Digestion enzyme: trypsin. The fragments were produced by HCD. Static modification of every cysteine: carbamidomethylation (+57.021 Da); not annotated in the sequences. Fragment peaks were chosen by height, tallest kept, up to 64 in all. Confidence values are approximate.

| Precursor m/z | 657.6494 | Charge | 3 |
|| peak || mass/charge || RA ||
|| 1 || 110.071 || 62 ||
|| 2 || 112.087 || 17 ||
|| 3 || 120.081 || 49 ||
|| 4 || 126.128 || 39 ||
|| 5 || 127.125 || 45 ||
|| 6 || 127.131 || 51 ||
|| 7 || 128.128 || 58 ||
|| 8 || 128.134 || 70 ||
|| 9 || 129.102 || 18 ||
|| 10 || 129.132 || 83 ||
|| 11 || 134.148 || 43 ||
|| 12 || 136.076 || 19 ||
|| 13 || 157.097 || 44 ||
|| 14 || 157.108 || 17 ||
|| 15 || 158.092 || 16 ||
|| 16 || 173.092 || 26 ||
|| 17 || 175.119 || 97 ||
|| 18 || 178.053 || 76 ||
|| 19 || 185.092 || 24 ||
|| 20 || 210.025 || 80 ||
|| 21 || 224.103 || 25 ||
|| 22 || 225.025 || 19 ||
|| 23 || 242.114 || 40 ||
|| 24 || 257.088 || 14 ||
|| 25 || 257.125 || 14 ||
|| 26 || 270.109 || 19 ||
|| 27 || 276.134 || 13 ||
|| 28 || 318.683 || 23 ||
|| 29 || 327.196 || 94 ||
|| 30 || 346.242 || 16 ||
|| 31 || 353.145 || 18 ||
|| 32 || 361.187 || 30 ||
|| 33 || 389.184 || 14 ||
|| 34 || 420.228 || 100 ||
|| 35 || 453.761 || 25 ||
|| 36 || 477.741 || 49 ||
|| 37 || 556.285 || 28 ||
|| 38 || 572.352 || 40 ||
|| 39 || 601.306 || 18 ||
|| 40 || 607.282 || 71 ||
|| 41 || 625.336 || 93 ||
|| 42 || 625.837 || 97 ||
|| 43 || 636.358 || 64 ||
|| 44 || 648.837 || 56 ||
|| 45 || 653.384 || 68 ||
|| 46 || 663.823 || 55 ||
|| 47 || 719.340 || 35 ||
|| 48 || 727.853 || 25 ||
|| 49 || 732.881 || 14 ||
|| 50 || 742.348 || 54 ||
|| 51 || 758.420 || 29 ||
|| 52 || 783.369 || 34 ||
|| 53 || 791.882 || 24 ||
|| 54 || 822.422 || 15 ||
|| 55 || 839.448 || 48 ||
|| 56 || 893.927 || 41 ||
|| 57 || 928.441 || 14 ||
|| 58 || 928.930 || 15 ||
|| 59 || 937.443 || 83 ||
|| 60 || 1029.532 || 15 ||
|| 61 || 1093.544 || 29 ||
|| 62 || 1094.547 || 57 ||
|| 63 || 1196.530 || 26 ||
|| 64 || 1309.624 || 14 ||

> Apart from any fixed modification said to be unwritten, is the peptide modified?
No, nothing to report.

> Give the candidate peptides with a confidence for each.
1. PSGFQQIGSDDGEPPRQR - 0.99

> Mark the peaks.
112.087 is immonium R-NH3, 120.081 is immonium F, 157.097 is a2, 157.108 is y1-H2O, 158.092 is y1-NH3, 175.119 is y1, 185.092 is b2, 224.103 is b3-H2O, 242.114 is b3, 257.125 is int(QQ), 276.134 is int(FQ), 318.683 is y5-NH3++, 327.196 is y5++, 361.187 is a4, 389.184 is b4, 420.228 is y7++, 477.741 is y8++, 607.282 is y11++, 636.358 is y5-NH3, 653.384 is y5, 663.823 is y12++, 719.340 is y13-NH3++, 727.853 is y13++, 783.369 is y14-NH3++, 791.882 is y14++, 822.422 is y7-NH3, 839.448 is y7, 893.927 is y16++, 928.441 is y17-H2O++, 928.930 is y17-NH3++, 937.443 is y17++, 1196.530 is y11-NH3, 1309.624 is y12-NH3

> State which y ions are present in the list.
y1, y5, y7, y8, y11, y12, y13, y14, y16 and y17.

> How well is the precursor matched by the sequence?
Theoretical m/z 657.6487; mass error +1.1 ppm.

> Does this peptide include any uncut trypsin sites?
1: after R16.

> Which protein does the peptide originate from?
Solute carrier family 2, facilitated glucose transporter member 4 (Slc2a4, P14142, Mus musculus), residues 2 to 19.